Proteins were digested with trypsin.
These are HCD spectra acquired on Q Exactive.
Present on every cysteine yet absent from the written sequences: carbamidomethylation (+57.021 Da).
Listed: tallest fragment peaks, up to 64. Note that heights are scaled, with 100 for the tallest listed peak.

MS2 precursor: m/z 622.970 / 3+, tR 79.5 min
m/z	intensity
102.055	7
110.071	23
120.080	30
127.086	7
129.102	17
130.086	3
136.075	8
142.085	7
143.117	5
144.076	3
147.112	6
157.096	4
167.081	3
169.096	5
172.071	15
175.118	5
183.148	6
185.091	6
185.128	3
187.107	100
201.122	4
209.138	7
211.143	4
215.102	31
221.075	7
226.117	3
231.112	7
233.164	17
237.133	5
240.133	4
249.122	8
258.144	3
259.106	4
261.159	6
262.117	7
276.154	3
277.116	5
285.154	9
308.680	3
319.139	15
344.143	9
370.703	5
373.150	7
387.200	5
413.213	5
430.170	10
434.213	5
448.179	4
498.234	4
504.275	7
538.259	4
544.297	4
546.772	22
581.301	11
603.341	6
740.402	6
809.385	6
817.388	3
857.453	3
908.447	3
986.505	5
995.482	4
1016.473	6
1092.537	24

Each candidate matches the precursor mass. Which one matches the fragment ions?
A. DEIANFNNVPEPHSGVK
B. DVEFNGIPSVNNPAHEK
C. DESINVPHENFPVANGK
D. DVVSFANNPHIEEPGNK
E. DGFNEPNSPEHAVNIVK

(B)
Matching b and y ions: 1 for A, 11 for B, 1 for C, 3 for D and 1 for E.

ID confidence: high, 99%
Peak labels:
102.055  immonium E
110.071  immonium H
120.080  immonium F
129.102  y1-H2O
130.086  y1-NH3
144.076  internal NG-CO
147.112  y1
157.096  internal PS-CO
167.081  internal PS-H2O
169.096  internal PA
172.071  internal NG
183.148  internal IP-CO
185.091  internal PS
187.107  a2
211.143  internal IP
215.102  b2
249.122  internal EF-CO
258.144  y2-H2O
259.106  internal EF-H2O
262.117  internal FN
276.154  y2
277.116  internal EF
285.154  internal NGI
319.139  internal FNG
344.143  b3
413.213  y3
448.179  internal EFNG
538.259  y10-NH3^2
546.772  y10^2
581.301  y5
809.385  y7
908.447  y8
995.482  y9
1092.537  y10